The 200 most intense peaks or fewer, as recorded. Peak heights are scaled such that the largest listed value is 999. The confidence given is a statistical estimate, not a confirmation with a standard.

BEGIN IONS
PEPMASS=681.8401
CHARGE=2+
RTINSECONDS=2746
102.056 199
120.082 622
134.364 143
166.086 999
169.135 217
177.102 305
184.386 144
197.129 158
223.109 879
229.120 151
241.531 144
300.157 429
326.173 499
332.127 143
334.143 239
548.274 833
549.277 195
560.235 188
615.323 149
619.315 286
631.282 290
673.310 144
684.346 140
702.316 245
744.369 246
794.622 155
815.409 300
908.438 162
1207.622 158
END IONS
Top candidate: ALDLMEAAPVEGF
Match confidence: very high
Calculated monoisotopic mass: 1361.6537 Da; Bond coverage: 6 of 12; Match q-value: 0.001; Termini: one end was not made by the enzyme
Labelled peaks: 166.09 -> y1, 223.11 -> y2, 548.27 -> y5, 120.08 -> imm F, 326.17 -> int. PVE, 300.16 -> b3, 815.41 -> b8, 619.32 -> y6, 744.37 -> b7, 334.14 -> y3-H2O, 169.14 -> int. PV-CO, 102.06 -> imm E, 549.28 -> y5+i, 197.13 -> int. PV, 229.12 -> int. LD, 673.31 -> b6, 332.13 -> int. MEA

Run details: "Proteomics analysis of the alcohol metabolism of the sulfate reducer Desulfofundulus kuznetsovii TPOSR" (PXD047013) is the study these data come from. The sample is from Desulfofundulus sp. TPOSR. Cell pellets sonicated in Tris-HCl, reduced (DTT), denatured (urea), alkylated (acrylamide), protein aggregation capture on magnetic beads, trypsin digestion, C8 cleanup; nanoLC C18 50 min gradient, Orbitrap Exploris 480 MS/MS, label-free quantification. Proteins were cut into peptides with trypsin. Fragment spectra were generated by HCD and measured on Orbitrap Exploris 480.